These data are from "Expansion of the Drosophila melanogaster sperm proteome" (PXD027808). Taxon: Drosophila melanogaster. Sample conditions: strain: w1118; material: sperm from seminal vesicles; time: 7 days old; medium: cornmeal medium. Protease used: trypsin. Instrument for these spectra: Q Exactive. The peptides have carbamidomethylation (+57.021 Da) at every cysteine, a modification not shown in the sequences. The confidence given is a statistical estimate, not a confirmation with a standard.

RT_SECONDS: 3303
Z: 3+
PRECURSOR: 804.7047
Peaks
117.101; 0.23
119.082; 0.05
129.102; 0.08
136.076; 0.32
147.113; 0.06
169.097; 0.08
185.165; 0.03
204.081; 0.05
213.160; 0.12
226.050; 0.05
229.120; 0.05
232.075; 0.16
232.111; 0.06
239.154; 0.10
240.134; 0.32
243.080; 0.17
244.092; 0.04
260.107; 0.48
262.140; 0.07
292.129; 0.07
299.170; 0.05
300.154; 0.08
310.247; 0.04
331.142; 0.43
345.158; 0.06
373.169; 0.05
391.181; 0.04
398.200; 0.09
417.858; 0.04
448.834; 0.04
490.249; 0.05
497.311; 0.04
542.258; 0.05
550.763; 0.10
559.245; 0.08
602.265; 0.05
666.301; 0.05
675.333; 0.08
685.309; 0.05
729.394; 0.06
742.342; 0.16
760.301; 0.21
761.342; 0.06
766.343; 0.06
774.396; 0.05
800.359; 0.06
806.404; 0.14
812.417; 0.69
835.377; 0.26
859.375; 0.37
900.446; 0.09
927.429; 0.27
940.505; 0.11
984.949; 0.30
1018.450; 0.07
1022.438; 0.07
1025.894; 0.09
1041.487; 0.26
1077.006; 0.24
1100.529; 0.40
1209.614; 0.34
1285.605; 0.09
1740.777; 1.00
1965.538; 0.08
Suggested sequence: VCALDIAAN(deam)NCPGDKPPQVEDK
Certainty: highly likely
PTMs: deamidation on N9
Calculated monoisotopic mass: 2411.1097 Da
Mass error: -7.2 ppm
Share of listed intensity explained: 58%
Bond coverage: 14 of 21
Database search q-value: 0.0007
Stretches of unproven order: V1-C2, A8-N9, N10-C11, P12-D14, P16-Q18
Ion assignments:
| m/z | ion |
|---|---|
| 129.102 | y1-H2O |
| 147.113 | y1 |
| 204.081 | internal CA-CO |
| 229.120 | internal LD |
| 232.075 | internal CA |
| 232.111 | a2 |
| 260.107 | b2 |
| 262.140 | y2 |
| 300.154 | internal ALD |
| 331.142 | b3 |
| 345.158 | internal CAL |
| 373.169 | y3-H2O |
| 391.181 | y3 |
| 398.200 | y7-NH3^2+ |
| 490.249 | y4 |
| 559.245 | b5 |
| 742.342 | y13^2+ |
| 812.417 | y7 |
| 835.377 | y15^2+ |
| 927.429 | y17^2+ |
| 940.505 | y8 |
| 984.949 | y18^2+ |
| 1041.487 | y19^2+ |
| 1077.006 | y20^2+ |
| 1209.614 | y11 |
| 1740.777 | y16 |